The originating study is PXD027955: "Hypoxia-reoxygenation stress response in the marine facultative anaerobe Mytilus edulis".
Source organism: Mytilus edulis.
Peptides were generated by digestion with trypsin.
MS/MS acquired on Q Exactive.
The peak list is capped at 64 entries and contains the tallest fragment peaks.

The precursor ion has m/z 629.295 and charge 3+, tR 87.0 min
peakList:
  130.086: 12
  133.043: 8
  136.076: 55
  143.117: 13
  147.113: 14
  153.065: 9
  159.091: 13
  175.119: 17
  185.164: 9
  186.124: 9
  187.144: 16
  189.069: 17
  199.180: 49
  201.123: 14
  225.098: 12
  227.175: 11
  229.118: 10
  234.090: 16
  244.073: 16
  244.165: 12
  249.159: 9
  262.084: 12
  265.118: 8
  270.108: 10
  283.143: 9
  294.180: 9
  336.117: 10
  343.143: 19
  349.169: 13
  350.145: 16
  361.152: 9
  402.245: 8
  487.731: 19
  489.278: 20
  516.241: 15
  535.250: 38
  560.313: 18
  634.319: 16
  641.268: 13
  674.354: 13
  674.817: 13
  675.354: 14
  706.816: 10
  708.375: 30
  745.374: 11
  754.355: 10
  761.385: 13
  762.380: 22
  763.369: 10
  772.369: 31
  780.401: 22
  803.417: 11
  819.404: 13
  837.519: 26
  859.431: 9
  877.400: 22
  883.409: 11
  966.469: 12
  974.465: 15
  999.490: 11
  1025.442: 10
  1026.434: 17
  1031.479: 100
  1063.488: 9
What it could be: {"C[Carbamidomethyl]TVLPDHYQPSFM[Oxidation]FK": "secure, 99%"}
PTMs: carbamidomethylation on C1 and oxidation on M13
Backbone bonds with an ion: 7 of 14
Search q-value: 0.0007
Observed mass: 1884.863 Da
Matched peaks: {"130.086": "y1-NH3", "133.043": "a1", "136.076": "imm(Y)", "147.113": "y1", "234.090": "a2", "244.073": "b2-H2O", "262.084": "b2", "294.180": "y2", "343.143": "b3-H2O", "350.145": "int. PDH", "361.152": "b3", "641.268": "int. PDHYQ", "674.817": "y11-CH4SO²⁺", "706.816": "y11²⁺", "754.355": "y6-H2O", "772.369": "y6", "999.490": "y8-CH4SO", "1063.488": "y8"}